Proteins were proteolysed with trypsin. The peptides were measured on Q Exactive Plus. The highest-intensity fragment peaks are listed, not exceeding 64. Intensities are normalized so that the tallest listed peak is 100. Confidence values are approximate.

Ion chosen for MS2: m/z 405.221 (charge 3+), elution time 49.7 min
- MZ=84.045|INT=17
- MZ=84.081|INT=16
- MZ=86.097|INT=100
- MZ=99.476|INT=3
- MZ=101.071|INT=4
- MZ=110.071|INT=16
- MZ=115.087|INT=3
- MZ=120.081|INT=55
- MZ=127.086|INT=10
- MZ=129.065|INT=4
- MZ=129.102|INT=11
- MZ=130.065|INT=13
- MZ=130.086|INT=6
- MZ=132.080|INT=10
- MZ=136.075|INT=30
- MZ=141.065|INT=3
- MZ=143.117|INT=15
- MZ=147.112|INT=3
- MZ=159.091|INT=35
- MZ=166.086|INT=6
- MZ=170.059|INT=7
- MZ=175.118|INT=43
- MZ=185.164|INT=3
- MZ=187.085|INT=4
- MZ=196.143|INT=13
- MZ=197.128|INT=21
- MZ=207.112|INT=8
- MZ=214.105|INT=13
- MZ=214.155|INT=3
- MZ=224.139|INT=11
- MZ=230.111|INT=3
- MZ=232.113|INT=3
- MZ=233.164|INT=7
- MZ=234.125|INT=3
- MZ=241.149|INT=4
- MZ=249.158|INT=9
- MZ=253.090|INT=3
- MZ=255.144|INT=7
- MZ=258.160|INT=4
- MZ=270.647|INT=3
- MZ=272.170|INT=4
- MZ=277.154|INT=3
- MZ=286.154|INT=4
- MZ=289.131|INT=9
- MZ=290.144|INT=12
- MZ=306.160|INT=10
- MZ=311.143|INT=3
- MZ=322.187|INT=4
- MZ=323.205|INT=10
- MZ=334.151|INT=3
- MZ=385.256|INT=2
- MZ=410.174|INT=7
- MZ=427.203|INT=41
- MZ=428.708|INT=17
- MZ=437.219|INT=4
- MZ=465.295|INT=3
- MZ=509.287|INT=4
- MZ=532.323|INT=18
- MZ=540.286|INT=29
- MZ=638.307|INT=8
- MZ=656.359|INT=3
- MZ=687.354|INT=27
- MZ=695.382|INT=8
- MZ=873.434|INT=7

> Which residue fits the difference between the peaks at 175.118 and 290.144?
The interval measures 115.026 and matches aspartate (D), residue mass 115.027.

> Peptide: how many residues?
Residue count: 9.

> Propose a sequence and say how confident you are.
QLVWFIHDR
Conf.: almost certain

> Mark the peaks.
{"175.118": "y1", "290.144": "y2", "427.203": "y3", "214.105": "y3++", "540.286": "y4", "270.647": "y4++", "687.354": "y5", "873.434": "y6", "437.219": "y6++", "410.174": "y3-NH3", "428.708": "y6-NH3++", "224.139": "b2-H2O", "323.205": "b3-H2O", "509.287": "b4-H2O", "656.359": "b5-H2O", "101.071": "a1", "214.155": "a2", "253.090": "internal HD", "258.160": "internal VW-CO", "286.154": "internal VW", "306.160": "internal WF-CO", "334.151": "internal WF", "84.045": "imm. Q-NH3", "86.097": "imm. L/I", "110.071": "imm. H", "120.081": "imm. F", "159.091": "imm. W"}

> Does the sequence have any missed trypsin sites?
There are none.